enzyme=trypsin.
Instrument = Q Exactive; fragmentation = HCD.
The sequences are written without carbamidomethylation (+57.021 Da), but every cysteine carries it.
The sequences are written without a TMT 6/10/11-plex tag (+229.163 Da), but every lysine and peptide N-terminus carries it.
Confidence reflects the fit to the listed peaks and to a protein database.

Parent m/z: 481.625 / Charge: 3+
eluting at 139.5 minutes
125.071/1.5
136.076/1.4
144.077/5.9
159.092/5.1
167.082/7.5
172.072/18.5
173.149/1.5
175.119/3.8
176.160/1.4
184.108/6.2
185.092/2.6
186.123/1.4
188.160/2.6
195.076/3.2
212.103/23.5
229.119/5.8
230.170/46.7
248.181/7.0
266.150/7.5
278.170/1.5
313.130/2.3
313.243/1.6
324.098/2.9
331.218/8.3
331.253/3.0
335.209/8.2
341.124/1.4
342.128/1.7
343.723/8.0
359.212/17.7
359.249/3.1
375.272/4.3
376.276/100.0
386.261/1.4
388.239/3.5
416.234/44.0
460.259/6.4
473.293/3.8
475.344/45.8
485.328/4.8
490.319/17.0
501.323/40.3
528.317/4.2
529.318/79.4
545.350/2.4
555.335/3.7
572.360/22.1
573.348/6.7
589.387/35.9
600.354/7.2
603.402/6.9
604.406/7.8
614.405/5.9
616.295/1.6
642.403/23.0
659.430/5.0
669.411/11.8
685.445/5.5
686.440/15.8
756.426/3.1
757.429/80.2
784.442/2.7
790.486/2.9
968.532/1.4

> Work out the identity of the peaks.
376.276 [y1 +K], 475.344 [y2 +V], 589.387 [y3 +N], 686.440 [y4 +P], 343.723 [y4 2+], 359.212 [b1 +E], 416.234 [b2 +G], 529.318 [b3 +L], 642.403 [b4 +L], 757.429 [b5 +D], 968.532 [b7 +PN], 359.249 [y1-NH3], 572.360 [y3-NH3], 669.411 [y4-NH3], 335.209 [y4-NH3 2+], 784.442 [y5-NH3], 331.218 [a1], 388.239 [a2], 501.323 [a3], 614.405 [a4], 184.108 [int(PN-CO)], 212.103 [int(PN)], 229.119 [int(LD)], 230.170 [tag ion]

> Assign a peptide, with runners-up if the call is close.
EGLLDPNVK
P(correct): 0.99
Runners-up: none found

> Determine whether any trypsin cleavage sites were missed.
None were missed.

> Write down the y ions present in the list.
y1, y2, y3 and y4.

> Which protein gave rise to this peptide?
ERI1 exoribonuclease 3 (ERI3, O43414), residues 231 to 239.

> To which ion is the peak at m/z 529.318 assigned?
That's b3 at m/z 529.318, in other words the first 3 residues (EGL), charge 1+.